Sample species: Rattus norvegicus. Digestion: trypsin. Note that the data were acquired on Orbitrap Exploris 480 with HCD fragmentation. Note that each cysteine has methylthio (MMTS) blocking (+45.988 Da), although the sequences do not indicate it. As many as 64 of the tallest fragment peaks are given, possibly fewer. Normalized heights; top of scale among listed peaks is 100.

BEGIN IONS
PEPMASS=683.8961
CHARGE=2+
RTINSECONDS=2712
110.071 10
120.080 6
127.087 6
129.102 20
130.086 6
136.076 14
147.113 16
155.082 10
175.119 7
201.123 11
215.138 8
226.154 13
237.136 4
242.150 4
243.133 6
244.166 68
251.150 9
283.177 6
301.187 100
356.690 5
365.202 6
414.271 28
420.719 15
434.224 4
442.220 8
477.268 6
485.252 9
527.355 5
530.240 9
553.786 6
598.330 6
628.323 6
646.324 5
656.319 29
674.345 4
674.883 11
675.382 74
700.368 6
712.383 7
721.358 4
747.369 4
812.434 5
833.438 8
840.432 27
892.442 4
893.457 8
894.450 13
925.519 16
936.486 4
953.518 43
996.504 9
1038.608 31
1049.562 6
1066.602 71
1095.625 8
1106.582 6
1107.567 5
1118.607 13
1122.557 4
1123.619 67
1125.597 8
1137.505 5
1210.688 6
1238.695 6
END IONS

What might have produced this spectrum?
RAQELNQLLGPK
Certainty: confident, 99%

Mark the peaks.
{"y3": 301.19, "precursor-NH3^2": 675.38, "b9": 1066.60, "y2": 244.17, "b10": 1123.62, "b8": 953.52, "a9": 1038.61, "y4": 414.27, "b7": 840.43, "y1-H2O": 129.10, "a8": 925.52, "y1": 147.11, "b7^2": 420.72, "y2-H2O": 226.15, "precursor-H2O^2": 674.88, "int GP": 155.08, "b4": 485.25, "int EL-CO": 215.14, "a10": 1095.63, "b6": 712.38, "b8^2": 477.27, "y3-H2O": 283.18, "y1-NH3": 130.09, "y11": 1210.69, "b5": 598.33, "b9-NH3": 1049.56, "b10-NH3": 1106.58, "int GP-CO": 127.09, "int EL": 243.13, "b6^2": 356.69, "y5": 527.36, "a7": 812.43, "b8-NH3": 936.49, "int QL": 242.15}